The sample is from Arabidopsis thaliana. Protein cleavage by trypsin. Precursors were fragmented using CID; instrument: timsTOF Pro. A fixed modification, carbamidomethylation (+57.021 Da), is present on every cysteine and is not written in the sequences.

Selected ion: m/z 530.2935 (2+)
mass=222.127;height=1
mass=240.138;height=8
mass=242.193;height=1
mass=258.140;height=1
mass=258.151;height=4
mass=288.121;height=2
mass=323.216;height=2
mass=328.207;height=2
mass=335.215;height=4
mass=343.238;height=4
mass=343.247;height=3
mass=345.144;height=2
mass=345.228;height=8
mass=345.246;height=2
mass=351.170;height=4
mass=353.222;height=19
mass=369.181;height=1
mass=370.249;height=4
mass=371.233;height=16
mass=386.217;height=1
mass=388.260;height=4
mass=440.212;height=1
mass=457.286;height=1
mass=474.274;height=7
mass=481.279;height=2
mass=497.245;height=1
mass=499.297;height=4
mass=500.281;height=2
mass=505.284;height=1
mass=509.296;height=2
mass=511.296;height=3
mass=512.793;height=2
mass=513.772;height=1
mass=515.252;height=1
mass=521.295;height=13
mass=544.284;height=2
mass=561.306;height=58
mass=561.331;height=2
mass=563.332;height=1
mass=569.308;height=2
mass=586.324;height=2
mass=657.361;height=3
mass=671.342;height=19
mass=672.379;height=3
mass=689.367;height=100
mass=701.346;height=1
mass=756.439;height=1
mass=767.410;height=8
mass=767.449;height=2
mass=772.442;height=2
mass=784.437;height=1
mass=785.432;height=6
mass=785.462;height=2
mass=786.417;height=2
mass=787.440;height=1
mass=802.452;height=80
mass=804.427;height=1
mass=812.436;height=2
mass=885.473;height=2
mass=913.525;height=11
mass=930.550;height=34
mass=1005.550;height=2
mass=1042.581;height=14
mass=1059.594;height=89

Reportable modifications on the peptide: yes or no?
Yes, list acetylation on the N-terminus.

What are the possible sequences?
[Acetyl]-SKLQSEAVR
Match confidence: almost certain, 99%

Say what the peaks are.
| m/z | ion |
|---|---|
| 240.138 | b2-H2O |
| 258.151 | b2 |
| 288.121 | internal SEA |
| 328.207 | y3-NH3 |
| 343.238 | a3 |
| 345.144 | internal QSE |
| 345.228 | y3 |
| 353.222 | b3-H2O |
| 370.249 | internal KLQ |
| 371.233 | b3 |
| 457.286 | internal KLQS |
| 474.274 | y4 |
| 481.279 | b4-H2O |
| 499.297 | b4 |
| 521.295 | parent-H2O++ |
| 544.284 | y5-NH3 |
| 561.306 | y5 |
| 569.308 | b5-NH3 |
| 586.324 | b5 |
| 689.367 | y6 |
| 784.437 | y7-H2O |
| 785.432 | y7-NH3 |
| 786.417 | b7 |
| 802.452 | y7 |
| 885.473 | b8 |
| 913.525 | y8-NH3 |
| 930.550 | y8 |
| 1059.594 | parent |

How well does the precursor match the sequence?
The calculated value is m/z 530.2933, and the resulting error is +0.4 ppm.

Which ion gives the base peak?
m/z 689.367 = y6; the last 6 residues (QSEAVR), charge 1+.